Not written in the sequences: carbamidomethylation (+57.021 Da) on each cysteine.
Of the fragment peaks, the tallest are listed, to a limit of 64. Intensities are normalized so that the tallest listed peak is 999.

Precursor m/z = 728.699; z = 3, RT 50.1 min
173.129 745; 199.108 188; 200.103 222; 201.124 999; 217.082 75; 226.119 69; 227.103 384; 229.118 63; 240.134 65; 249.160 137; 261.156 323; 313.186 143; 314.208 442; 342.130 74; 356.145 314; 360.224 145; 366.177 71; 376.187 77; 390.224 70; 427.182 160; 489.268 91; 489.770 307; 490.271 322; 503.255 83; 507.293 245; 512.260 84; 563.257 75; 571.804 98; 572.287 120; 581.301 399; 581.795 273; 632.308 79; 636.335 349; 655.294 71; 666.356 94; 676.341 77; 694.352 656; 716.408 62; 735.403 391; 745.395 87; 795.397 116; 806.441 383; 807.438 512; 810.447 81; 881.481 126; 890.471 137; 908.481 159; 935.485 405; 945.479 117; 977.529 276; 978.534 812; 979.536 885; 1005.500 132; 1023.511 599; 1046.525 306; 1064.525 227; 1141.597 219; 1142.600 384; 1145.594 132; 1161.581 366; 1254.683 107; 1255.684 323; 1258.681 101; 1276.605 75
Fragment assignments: {"261.156": "y2 +NK", "360.224": "y3 +V", "507.293": "y4 +F", "636.335": "y5 +E", "735.403": "y6 +V", "806.441": "y7 +A", "935.485": "y8 +E", "1064.525": "y9 +E", "1161.581": "y10 +P", "1276.605": "y11 +D", "229.118": "b2 +LD", "366.177": "b3 +H", "694.352": "b6 +SQL", "807.438": "b7 +L", "908.481": "b8 +T", "1023.511": "b9 +D", "512.260": "b9++", "490.271": "y4-NH3", "1046.525": "y9-H2O", "572.287": "y10-H2O++", "563.257": "b5-H2O", "676.341": "b6-H2O", "890.471": "b8-H2O", "1005.500": "b9-H2O", "503.255": "b9-H2O++", "201.124": "a2", "666.356": "a6", "199.108": "PE-CO internal", "217.082": "TD internal", "227.103": "PE internal", "342.130": "DPE internal", "356.145": "PEE internal", "376.187": "VEF internal", "427.182": "PEEA internal", "655.294": "PEEAVE internal"}
Best hit: LDHSQLLTDPEEAVEFVNK (confident)
Mods: none; Chemical formula: C96H150N24O34; Monoisotopic mass: 2183.0746 Da; Protein match: Fructose-bisphosphate aldolase class 2 (fbaA, Q55664); Protein positions: 166-184; Taxon: Synechocystis sp.; Neutral mass: 2183.075 Da; Stretches of unproven order: L1-D2, S4-L6, N18-K19

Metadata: Taxonomy: Synechocystis sp. PCC 6803 substr. GT-I. Sample details: strain: PCC 6803 substrain GT-I; material: cells; medium: BG-11; setting: turbidostat photobioreactor, artificial day-night light regime, 7% CO2. The proteins were cleaved with trypsin. MS instrument: Q Exactive HF | fragmentation: HCD.